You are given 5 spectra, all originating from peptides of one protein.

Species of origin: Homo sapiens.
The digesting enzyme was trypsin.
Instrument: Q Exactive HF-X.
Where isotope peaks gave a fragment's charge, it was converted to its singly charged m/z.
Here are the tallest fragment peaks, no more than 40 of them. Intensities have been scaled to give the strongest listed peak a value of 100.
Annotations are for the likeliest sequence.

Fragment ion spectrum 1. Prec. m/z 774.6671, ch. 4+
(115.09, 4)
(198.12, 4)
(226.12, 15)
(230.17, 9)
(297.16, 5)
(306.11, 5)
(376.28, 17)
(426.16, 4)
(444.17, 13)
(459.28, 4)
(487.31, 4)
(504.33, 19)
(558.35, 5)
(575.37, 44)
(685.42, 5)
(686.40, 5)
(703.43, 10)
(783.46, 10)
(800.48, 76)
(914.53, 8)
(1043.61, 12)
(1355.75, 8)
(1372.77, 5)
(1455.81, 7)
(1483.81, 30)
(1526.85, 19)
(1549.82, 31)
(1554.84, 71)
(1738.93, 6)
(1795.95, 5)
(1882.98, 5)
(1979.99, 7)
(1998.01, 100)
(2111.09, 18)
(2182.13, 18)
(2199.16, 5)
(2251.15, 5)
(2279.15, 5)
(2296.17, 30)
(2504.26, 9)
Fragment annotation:
y1	376.28
y2	504.33
y3	575.37
y4	703.43
y5	800.48
y6	914.53
b3	459.28
b4	558.35
b8	1043.61
b11	1355.75
b12	1483.81
b13	1554.84
b15	1738.93
b16	1795.95
b17	1882.98
b18	1998.01
b19	2111.09
b20	2182.13
b21	2296.17
y2-17	487.31
y4-18	685.42
y4-17	686.40
y5-17	783.46
b18-18	1979.99
b21-17	2279.15
b23-17	2504.26
a12	1455.81
a13	1526.85
int(PQ-28)	198.12
int(PQ)	226.12
int(QAP)	297.16
int(PSGSD)	444.17
tag ion	230.17
Proposed peptides:
- [TMT6plex]-ASAVESLRPSQQAPSGSDLANPQAQK[TMT6plex] - very strong

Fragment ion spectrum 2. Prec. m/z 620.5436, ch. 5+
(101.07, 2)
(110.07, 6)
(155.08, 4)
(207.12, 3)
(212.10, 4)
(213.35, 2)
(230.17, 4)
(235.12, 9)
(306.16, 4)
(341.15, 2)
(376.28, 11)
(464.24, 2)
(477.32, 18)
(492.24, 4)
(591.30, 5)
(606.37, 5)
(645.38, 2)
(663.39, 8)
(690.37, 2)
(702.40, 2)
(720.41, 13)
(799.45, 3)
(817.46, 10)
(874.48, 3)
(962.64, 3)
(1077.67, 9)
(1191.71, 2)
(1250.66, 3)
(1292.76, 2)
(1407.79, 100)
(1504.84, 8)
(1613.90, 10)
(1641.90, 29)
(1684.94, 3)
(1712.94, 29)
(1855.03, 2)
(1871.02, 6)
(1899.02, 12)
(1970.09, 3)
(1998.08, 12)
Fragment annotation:
y1	376.28
y2	477.32
y3	606.37
y4	663.39
y5	720.41
y6	817.46
y7	874.48
b4	962.64
b5	1077.67
b6	1191.71
b7	1292.76
b8	1407.79
b9	1504.84
b10	1641.90
b11	1712.94
b12	1899.02
b13	1998.08
y4-18	645.38
y5-18	702.40
y6-18	799.45
a10	1613.90
a11	1684.94
a12	1871.02
a13	1970.09
int(GP)	155.08
int(PH-28)	207.12
int(GPG)	212.10
int(PH)	235.12
int(PHA)	306.16
int(PGGE)	341.15
int(PHAW)	492.24
int(PHAWV)	591.30
int(PHAWVV)	690.37
immonium Q	101.07
immonium H	110.07
tag ion	230.17
Proposed peptides:
- [TMT6plex]-YK[TMT6plex]LVDNTDPHAWVVQGPGGETK[TMT6plex] - very strong

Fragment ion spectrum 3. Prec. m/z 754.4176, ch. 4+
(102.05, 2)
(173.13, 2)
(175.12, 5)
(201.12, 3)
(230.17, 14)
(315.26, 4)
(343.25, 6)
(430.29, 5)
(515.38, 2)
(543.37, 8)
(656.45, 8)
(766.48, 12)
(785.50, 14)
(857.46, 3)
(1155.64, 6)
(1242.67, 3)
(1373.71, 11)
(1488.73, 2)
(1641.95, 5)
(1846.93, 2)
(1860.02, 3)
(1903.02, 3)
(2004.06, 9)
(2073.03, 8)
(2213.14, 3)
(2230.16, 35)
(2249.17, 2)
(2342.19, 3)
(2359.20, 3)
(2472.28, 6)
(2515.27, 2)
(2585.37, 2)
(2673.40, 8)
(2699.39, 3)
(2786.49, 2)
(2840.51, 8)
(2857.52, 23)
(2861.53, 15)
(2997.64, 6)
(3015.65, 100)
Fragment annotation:
y1	175.12
y4	766.48
y7	1155.64
y8	1242.67
y9	1373.71
y10	1488.73
y12	1903.02
y13	2004.06
y15	2230.16
y16	2359.20
y17	2472.28
y18	2585.37
b1	343.25
b2	430.29
b3	543.37
b4	656.45
b5	785.50
b11	1641.95
b13	1860.02
b16	2249.17
y15-17	2213.14
y16-17	2342.19
a1	315.26
a3	515.38
int(SI-28)	173.13
int(SI)	201.12
int(PETGK[TMT6plex]D)	857.46
immonium E	102.05
tag ion	230.17
Proposed peptides:
- [TMT6plex]-ISILEPETGK[TMT6plex]DMSPYEAYK[TMT6plex]R - very strong

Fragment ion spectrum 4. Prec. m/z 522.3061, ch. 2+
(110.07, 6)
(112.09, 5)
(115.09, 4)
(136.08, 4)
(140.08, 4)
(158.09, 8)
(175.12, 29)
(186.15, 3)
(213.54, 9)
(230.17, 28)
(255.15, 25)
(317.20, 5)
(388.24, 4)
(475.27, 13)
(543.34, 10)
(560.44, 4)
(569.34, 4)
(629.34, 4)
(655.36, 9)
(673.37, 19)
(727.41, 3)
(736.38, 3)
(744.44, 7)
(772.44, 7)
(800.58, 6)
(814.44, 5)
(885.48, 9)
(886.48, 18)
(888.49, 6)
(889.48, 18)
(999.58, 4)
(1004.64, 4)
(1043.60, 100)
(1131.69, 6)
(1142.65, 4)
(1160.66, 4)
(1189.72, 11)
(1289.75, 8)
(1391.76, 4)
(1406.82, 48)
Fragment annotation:
y1	175.12
y5	569.34
y7	727.41
b1	317.20
b2	388.24
b3	475.27
b5	673.37
b6	772.44
y1-17	158.09
y2-17	255.15
b5-18	655.36
a6	744.44
parent	1043.60
immonium R-17	112.09
tag ion	230.17
Proposed peptides:
- [TMT6plex]-SASPTVPR - very strong

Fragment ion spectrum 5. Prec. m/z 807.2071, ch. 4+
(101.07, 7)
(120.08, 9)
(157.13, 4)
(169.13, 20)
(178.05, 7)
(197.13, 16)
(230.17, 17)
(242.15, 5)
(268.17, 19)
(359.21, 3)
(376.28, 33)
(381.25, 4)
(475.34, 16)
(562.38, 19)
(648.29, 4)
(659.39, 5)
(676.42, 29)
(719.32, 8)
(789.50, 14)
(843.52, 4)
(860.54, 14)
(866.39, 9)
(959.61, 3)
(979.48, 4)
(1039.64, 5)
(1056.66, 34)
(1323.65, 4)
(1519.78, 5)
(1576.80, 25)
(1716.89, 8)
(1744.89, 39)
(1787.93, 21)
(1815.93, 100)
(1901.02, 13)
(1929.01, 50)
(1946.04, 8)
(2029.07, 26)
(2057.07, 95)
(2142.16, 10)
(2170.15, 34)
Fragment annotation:
y1	376.28
y2	475.34
y3	562.38
y4	676.42
y5	789.50
y6	860.54
y7	959.61
y8	1056.66
b1	359.21
b3	648.29
b4	719.32
b5	866.39
b6	979.48
b9	1323.65
b11	1519.78
b12	1576.80
b14	1744.89
b15	1815.93
b16	1929.01
b17	2057.07
b18	2170.15
y4-17	659.39
y6-17	843.52
y8-17	1039.64
a14	1716.89
a15	1787.93
a16	1901.02
a17	2029.07
a18	2142.16
int(PV-28)	169.13
int(PV)	197.13
int(LQ)	242.15
int(PVA)	268.17
int(LPVA)	381.25
immonium Q	101.07
immonium F	120.08
tag ion	230.17
Proposed peptides:
- [TMT6plex]-EC[Carbamidomethyl]EAFLSTRPVGPAALQLPVALNSVK[TMT6plex] - very strong

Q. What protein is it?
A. Envoplakin (EVPL, Q92817).